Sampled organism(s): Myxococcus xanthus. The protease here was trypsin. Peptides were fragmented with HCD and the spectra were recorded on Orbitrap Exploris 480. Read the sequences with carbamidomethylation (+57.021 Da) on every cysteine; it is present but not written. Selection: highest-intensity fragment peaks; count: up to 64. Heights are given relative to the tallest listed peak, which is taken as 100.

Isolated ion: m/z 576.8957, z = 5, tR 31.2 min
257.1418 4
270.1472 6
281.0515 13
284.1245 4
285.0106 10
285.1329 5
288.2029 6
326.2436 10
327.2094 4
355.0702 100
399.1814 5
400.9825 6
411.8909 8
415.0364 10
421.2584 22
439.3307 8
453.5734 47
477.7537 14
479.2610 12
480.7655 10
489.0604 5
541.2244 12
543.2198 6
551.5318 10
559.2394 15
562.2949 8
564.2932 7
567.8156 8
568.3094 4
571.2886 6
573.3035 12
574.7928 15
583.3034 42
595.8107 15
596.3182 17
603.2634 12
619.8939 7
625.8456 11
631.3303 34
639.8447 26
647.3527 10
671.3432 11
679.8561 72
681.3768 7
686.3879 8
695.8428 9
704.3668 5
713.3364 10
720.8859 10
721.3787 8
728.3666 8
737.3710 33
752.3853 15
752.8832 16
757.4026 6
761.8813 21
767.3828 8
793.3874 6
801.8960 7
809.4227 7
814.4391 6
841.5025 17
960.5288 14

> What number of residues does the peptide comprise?
Residue count: 25.

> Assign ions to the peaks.
679.86 y12(2+); 453.57 y12(3+); 583.30 b10(2+); 631.33 y11(2+); 737.37 y13(2+); 639.84 b11(2+); 761.88 b13(2+); 595.81 y10(2+); 574.79 b10-17(2+); 477.75 b8(2+); 960.53 y8; 479.26 y4; 671.34 y12-17(2+); 480.77 y8(2+); 728.37 y13-18(2+); 801.90 y14(2+); 270.15 int. PAT; 543.22 b4; 704.37 b12(2+); 285.13 b2; 257.14 a2; 284.12 int. DPA

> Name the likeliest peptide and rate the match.
HFEEGLKLPNLEDPATEPLRDFGQK - very high, 99%

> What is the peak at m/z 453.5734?
The ion y12(3+) accounts for m/z 453.5734: the last 12 residues (PATEPLRDFGQK), charge 3+.